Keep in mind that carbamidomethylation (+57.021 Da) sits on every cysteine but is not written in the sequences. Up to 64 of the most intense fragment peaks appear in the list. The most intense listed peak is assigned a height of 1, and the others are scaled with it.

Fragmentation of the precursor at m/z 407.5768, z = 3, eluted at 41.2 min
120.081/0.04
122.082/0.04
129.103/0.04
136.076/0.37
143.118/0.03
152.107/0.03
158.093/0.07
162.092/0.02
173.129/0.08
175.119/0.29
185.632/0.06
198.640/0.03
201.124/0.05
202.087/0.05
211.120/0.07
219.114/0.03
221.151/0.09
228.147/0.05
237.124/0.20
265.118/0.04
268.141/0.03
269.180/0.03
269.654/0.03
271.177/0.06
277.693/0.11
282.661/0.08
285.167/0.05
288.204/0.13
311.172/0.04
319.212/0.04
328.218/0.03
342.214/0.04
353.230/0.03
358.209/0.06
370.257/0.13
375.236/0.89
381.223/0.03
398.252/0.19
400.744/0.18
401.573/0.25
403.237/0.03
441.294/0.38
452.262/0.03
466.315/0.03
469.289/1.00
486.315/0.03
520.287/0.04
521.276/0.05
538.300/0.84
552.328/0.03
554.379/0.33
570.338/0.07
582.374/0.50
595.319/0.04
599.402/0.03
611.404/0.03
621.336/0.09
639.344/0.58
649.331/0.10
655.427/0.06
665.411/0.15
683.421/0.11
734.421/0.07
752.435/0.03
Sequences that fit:
1. ARGLALTYSLR (99%)
Modifications: none; Formula: C54H93N17O15; Calculated mass: 1219.7037 Da; Error: +4.0 ppm; Explained intensity: 85%; Cleavages seen: 9 of 10; Protein match: Villin-like protein (VILL, O15195); Taxon: Homo sapiens; Residues whose order the peaks leave open: A1-R2
Identified fragments: b5 (469.29); y3 (375.24); y4 (538.30); y5 (639.34); b6 (582.37); a5 (441.29); imm Y (136.08); a6 (554.38); y1 (175.12); prec-H2O^3 (401.57); int(TY-CO) (237.12); b4 (398.25); b7-H2O (665.41); y2 (288.20); a4 (370.26); b7 (683.42); y5-H2O (621.34); int(SL-CO) (173.13); y6-H2O (734.42); b2-NH3 (211.12); y1-NH3 (158.09); y2-NH3 (271.18); y3-NH3 (358.21); a7 (655.43); y4-NH3 (521.28); b2 (228.15); int(SL) (201.12); b3 (285.17); y4-H2O (520.29); b7^2 (342.21); int(TY) (265.12); y5-H2O^2 (311.17); y6 (752.44); b3-NH3 (268.14); b4-NH3 (381.22); b5-NH3 (452.26); y4^2 (269.65); y7-H2O^2 (403.24)

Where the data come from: The biological source of the sample is Homo sapiens. The protease used was trypsin. The data were collected using HCD fragmentation.